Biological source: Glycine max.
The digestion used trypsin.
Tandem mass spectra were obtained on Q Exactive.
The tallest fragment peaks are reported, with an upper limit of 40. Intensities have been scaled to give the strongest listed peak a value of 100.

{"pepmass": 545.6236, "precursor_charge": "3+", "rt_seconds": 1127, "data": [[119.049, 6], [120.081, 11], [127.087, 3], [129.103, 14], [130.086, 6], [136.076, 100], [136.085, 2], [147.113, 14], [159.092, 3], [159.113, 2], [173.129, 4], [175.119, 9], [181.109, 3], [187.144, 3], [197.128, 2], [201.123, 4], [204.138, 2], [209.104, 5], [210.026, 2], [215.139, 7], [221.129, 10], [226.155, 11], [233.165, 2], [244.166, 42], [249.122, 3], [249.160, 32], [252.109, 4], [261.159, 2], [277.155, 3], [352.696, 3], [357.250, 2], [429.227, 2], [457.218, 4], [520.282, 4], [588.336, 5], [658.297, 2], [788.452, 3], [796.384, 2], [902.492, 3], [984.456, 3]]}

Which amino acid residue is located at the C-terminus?
Lysine, symbol K.

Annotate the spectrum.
{"147.113": "y1", "244.166": "y2", "357.250": "y3", "588.336": "y6", "788.452": "y8", "902.492": "y9", "520.282": "y10^2+", "277.155": "b2", "129.103": "y1-18", "130.086": "y1-17", "226.155": "y2-18", "249.160": "a2", "173.129": "internal SL-28", "181.109": "internal AH-28", "187.144": "internal LT-28", "197.128": "internal LT-18", "201.123": "internal SL", "209.104": "internal AH", "215.139": "internal LT", "221.129": "internal TF-28", "249.122": "internal TF", "252.109": "internal HN", "457.218": "internal TFAH", "120.081": "immonium F", "136.076": "immonium Y"}

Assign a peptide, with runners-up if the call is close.
YLTFAHNSLSGSLPK
Reliability: confident, 99%

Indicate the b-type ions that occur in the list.
b2.

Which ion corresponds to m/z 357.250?
m/z 357.250 is identified as y3, representing the last 3 residues (LPK), charge 1+.